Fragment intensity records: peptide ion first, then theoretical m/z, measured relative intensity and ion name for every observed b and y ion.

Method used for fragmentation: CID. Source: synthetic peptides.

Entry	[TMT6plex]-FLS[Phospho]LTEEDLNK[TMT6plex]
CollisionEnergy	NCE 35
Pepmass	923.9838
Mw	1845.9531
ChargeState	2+
MZ, Rel. Int., assignment
376.276, 0.330, y1
377.239, 0.260, b1
424.240, 0.030, y5^2+
488.761, 0.040, y6^2+
490.323, 0.430, b2
539.285, 0.010, y7^2+
595.827, 0.020, y8^2+
603.403, 1.000, y3
657.321, 0.060, b3
679.326, 0.020, y9^2+
718.430, 0.420, y4
735.868, 0.500, y10^2+
770.405, 0.080, b4
847.472, 0.500, y5
871.453, 0.080, b5
976.515, 0.310, y6
1000.495, 0.070, b6
1077.562, 0.470, y7
1129.538, 0.170, b7
1190.647, 0.530, y8
1244.565, 0.330, b8
1357.649, 0.190, y9
1470.729, 0.100, y10
1471.692, 0.100, b10
//

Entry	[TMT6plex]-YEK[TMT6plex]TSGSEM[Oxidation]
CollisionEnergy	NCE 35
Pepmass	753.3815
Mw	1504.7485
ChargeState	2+
MZ, Rel. Int., assignment
295.096, 0.020, y2
393.234, 0.060, b1
439.149, 0.020, y4
490.794, 0.080, b4^2+
492.747, 0.020, y7^2+
522.276, 0.100, b2
526.181, 0.020, y5
534.310, 0.100, b5^2+
557.268, 0.040, y8^2+
562.821, 0.080, b6^2+
606.337, 0.240, b7^2+
627.229, 0.020, y6
670.859, 1.000, b8^2+
879.534, 0.030, b3
980.582, 0.030, b4
984.487, 0.060, y7
1067.614, 0.020, b5
1113.530, 0.030, y8
1124.635, 0.010, b6
1211.667, 0.020, b7
1340.710, 0.030, b8
//

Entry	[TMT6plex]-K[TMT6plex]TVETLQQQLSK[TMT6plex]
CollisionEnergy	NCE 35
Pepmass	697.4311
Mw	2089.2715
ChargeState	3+
MZ, Rel. Int., assignment
294.218, 0.010, b1^2+
344.742, 0.030, b2^2+
376.276, 0.180, y1
394.276, 0.050, b3^2+
458.797, 0.250, b4^2+
463.308, 0.690, y2
480.787, 0.020, y6^2+
509.321, 0.340, b5^2+
565.863, 0.310, b6^2+
576.392, 0.500, y3
587.428, 0.030, b1
629.892, 0.620, b7^2+
704.450, 0.210, y4
757.951, 1.000, b9^2+
787.544, 0.030, b3
814.493, 0.590, b10^2+
832.509, 0.230, y5
858.009, 0.190, b11^2+
916.587, 0.080, b4
960.568, 0.150, y6
1017.634, 0.060, b5
1073.652, 0.020, y7
1130.719, 0.120, b6
1174.699, 0.030, y8
1258.777, 0.090, b7
1303.742, 0.010, y9
1386.836, 0.020, b8
//

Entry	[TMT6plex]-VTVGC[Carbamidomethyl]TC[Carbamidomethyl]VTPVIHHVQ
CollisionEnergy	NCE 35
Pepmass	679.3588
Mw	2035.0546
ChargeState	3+
MZ, Rel. Int., assignment
246.145, 0.010, y2
329.239, 0.010, b1
366.711, 0.020, y6^2+
383.204, 0.060, y3
415.238, 0.300, y7^2+
430.286, 0.030, b2
465.761, 0.220, y8^2+
515.296, 0.030, y9^2+
520.263, 0.130, y4
529.355, 0.160, b3
586.376, 0.190, b4
595.311, 0.130, y10^2+
633.347, 0.160, y5
645.835, 0.110, y11^2+
732.415, 0.110, y6
746.407, 0.140, b5
754.361, 0.030, y13^2+
803.895, 0.030, y14^2+
827.436, 0.140, b13^2+
829.468, 1.000, y7
847.455, 0.160, b6
854.419, 0.070, y15^2+
895.966, 0.260, b14^2+
930.516, 0.410, y8
945.500, 0.280, b15^2+
1007.485, 0.160, b7
1029.584, 0.110, y9
1106.554, 0.120, b8
1189.615, 0.040, y10
1207.601, 0.090, b9
//

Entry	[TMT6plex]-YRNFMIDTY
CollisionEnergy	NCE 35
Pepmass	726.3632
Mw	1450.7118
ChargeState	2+
MZ, Rel. Int., assignment
283.129, 0.024, y2
405.727, 0.024, b4^2+
471.247, 0.106, b5^2+
527.789, 0.094, b6^2+
530.250, 0.024, y8^2+
549.335, 0.059, b2
585.302, 1.000, b7^2+
635.826, 0.353, b8^2+
663.378, 0.012, b3
810.446, 0.012, b4
941.486, 0.047, b5
1054.571, 0.059, b6
1169.598, 0.035, b7
//

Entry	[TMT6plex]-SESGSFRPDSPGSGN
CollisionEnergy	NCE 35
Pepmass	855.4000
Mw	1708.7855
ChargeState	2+
MZ, Rel. Int., assignment
317.202, 0.010, b1
431.188, 0.060, y5
446.245, 0.040, b2
490.754, 0.060, b7^2+
518.221, 0.120, y6
533.277, 0.030, b3
539.280, 0.020, b8^2+
560.755, 0.040, y11^2+
590.298, 0.010, b4
596.793, 1.000, b9^2+
640.309, 0.110, b10^2+
677.330, 0.050, b5
688.836, 0.010, b11^2+
697.303, 0.030, y14^2+
717.347, 0.020, b12^2+
730.300, 0.060, y8
760.863, 0.040, b13^2+
789.373, 0.160, b14^2+
824.399, 0.140, b6
980.500, 0.070, b7
1077.553, 0.010, b8
1120.502, 0.020, y11
1177.523, 0.020, y12
1192.580, 0.360, b9
1264.555, 0.030, y13
1279.612, 0.040, b10
//

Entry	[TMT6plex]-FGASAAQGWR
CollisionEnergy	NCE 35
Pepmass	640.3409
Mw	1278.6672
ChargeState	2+
MZ, Rel. Int., assignment
309.161, 0.020, y5^2+
344.680, 0.090, y6^2+
361.198, 0.040, y2
377.239, 0.320, b1
418.220, 0.100, y3
434.260, 0.230, b2
452.225, 0.010, y9^2+
505.297, 0.280, b3
546.278, 0.080, y4
592.329, 0.310, b4
617.315, 0.200, y5
663.366, 0.450, b5
688.353, 0.160, y6
734.403, 0.480, b6
775.385, 0.330, y7
846.422, 0.220, y8
862.462, 0.590, b7
903.443, 1.000, y9
919.484, 0.580, b8
1105.563, 0.240, b9
//

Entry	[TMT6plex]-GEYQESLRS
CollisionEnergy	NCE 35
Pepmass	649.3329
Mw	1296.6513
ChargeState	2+
MZ, Rel. Int., assignment
287.192, 0.062, b1
375.235, 0.156, y3
416.234, 0.375, b2
462.267, 0.812, y4
506.241, 0.031, y8^2+
579.298, 0.281, b3
591.310, 0.156, y5
596.812, 1.000, b8^2+
707.356, 0.406, b4
719.368, 0.062, y6
836.399, 0.906, b5
882.432, 0.406, y7
923.431, 0.281, b6
1011.474, 0.062, y8
1036.515, 0.188, b7
//

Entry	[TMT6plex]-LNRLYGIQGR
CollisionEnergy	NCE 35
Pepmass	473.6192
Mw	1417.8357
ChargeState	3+
MZ, Rel. Int., assignment
175.119, 0.110, y1
232.140, 0.060, y2
237.145, 0.060, y4^2+
265.656, 0.020, y5^2+
307.203, 0.370, b3^2+
343.254, 0.210, b1
347.188, 0.040, y6^2+
360.199, 0.200, y3
363.745, 0.070, b4^2+
403.730, 0.040, y7^2+
445.276, 0.250, b5^2+
457.297, 0.290, b2
481.780, 0.050, y8^2+
530.305, 1.000, y5
538.802, 0.150, y9^2+
594.359, 0.590, b8^2+
613.398, 0.050, b3
622.869, 0.580, b9^2+
693.368, 0.360, y6
806.452, 0.160, y7
946.567, 0.020, b6
1059.651, 0.030, b7
//

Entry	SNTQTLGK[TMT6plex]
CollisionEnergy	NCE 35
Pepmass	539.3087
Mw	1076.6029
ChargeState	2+
MZ, Rel. Int., assignment
202.082, 0.020, b2
303.130, 0.030, b3
376.276, 0.240, y1
388.247, 0.050, y5^2+
431.188, 0.080, b4
433.297, 1.000, y2
438.771, 0.170, y6^2+
495.793, 0.140, y7^2+
532.236, 0.120, b5
546.381, 0.190, y3
645.320, 0.350, b6
647.429, 0.230, y4
702.342, 0.070, b7
775.488, 0.030, y5
876.535, 0.020, y6
//

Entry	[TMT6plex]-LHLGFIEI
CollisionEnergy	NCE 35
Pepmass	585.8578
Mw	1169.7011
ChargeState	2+
MZ, Rel. Int., assignment
261.145, 0.010, y2
325.713, 0.020, b4^2+
343.254, 0.040, b1
399.247, 0.160, b5^2+
455.789, 0.240, b6^2+
480.313, 0.040, b2
520.311, 1.000, b7^2+
521.297, 0.020, y4
593.397, 0.020, b3
650.419, 0.020, b4
797.487, 0.060, b5
910.571, 0.070, b6
//